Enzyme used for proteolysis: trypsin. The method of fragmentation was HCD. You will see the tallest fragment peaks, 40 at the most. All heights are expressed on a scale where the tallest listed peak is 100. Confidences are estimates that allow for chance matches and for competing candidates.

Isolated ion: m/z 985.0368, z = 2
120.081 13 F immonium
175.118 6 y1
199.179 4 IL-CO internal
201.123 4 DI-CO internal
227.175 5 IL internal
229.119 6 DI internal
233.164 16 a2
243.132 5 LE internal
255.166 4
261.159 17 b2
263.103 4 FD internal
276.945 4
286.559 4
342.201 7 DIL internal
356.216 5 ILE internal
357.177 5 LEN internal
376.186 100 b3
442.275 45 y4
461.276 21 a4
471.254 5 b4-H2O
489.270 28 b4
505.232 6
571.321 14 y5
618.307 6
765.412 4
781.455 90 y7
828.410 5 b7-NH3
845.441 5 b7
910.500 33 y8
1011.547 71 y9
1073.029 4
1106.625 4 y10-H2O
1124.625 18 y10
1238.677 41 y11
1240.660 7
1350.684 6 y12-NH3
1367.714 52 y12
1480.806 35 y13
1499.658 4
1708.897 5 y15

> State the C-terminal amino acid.
R, arginine.

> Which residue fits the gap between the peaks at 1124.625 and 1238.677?
The residue matching the gap of 114.052 is asparagine (N), residue mass 114.043.

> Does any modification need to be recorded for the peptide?
The answer is no.

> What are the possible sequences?
  IFDILENLTEPIEGPIR - confident, 99%